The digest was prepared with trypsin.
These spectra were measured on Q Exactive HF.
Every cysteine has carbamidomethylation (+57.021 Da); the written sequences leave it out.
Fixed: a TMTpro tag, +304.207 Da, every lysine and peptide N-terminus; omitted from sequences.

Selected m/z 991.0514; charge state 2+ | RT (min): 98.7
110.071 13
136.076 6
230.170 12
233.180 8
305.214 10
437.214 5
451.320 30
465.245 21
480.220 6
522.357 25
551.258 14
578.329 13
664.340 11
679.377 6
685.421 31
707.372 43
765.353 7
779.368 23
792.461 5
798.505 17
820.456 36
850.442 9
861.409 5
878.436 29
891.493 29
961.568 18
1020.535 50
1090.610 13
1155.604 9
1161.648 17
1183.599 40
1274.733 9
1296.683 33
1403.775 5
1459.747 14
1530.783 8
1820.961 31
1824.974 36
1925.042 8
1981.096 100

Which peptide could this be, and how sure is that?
{"CLELAEYLYAK": "99%"}

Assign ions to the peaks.
Y immonium	136.076
tag ion	305.214
y1	451.320
b1	465.245
y2	522.357
b2	578.329
a3	679.377
y3	685.421
b3	707.372
a4	792.461
y4	798.505
b4	820.456
b5	891.493
y5	961.568
b6	1020.535
y6	1090.610
a7	1155.604
y7	1161.648
b7	1183.599
y8	1274.733
b8	1296.683
y9	1403.775
b9	1459.747
b10	1530.783
parent	1981.096

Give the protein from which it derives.
Glutamate decarboxylase 1 (Gad1, P18088), residues 482 to 492.

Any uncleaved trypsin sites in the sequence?
No site was missed.